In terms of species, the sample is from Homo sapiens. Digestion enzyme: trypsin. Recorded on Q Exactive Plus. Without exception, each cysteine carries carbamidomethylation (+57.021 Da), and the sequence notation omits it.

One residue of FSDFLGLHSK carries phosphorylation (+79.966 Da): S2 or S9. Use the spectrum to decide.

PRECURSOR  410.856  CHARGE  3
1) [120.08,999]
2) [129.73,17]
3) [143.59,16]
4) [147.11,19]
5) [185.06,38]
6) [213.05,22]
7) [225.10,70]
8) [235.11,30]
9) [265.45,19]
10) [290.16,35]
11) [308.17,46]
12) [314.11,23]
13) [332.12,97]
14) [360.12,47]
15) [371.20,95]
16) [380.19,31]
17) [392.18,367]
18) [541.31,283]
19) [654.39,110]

The modification sits at S2, so the peptide is FS[Phospho]DFLGLHSK. y3 at 371.20, y5 at 541.31 and y6 at 654.39 will fit S2 but will not fit S9.

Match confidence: 99%
Fragment matches: 120.08 -> Imm-F, 147.11 -> y1, 225.10 -> int(HS), 308.17 -> int(GLH), 332.12 -> b3-H3PO4, 371.20 -> y3, 541.31 -> y5, 654.39 -> y6